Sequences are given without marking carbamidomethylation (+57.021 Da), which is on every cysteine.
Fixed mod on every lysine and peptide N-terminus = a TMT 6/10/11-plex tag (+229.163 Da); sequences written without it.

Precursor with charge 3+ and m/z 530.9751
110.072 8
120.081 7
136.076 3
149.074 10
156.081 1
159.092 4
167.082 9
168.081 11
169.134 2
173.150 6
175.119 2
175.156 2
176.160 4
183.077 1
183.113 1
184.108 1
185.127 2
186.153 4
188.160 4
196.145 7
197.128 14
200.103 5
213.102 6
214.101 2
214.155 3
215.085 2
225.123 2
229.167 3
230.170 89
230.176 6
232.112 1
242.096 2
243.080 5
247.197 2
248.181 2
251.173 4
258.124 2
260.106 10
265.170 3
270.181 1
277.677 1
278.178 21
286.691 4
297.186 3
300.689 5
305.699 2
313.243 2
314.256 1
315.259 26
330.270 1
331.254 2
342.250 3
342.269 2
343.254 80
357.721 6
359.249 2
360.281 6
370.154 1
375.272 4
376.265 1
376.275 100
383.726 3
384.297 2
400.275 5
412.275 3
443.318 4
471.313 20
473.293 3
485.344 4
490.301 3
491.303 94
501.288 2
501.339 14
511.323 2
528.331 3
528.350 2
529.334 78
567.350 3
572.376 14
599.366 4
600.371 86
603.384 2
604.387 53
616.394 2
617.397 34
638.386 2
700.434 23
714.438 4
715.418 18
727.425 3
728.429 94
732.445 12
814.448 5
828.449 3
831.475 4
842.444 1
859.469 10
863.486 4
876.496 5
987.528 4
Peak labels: y1 376.28, y2 491.30, y3 604.39, y4 732.45, y5 863.49, b1 343.25, b2 529.33, b3 600.37, b4 728.43, b5 859.47, b6 987.53, y1-NH3 359.25, y2-H2O 473.29, y4-H2O 714.44, y4-NH3 715.42, y4-H2O²⁺ 357.72, b2-H2O 511.32, b5-NH3 842.44, a1 315.26, a2 501.34, a3 572.38, a4 700.43, a5 831.48, AQ internal 200.10, QM-CO internal 232.11, WA internal 258.12, QM internal 260.11, imm. W 159.09, intact tag 230.17
Best candidate: LWAQMQIDK
Confidence: very high
Modifications: only the fixed ones
Formula: C67[13C]8H121N15[15N]2O18S
Matched intensity: 73%
Bonds covered: 8 of 8
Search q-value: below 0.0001
Protein: Ran-binding protein 3 (RANBP3, Q9H6Z4)
Protein positions: 459-467
Taxon: Homo sapiens
Order not shown by the fragments: none

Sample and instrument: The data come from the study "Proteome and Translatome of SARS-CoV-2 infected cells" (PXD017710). The analysed material came from Homo sapiens. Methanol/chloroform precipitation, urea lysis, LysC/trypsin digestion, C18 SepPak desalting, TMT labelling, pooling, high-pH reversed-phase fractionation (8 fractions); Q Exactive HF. The peptides come from proteins digested with trypsin. Fragmentation by HCD; spectra measured on Q Exactive HF.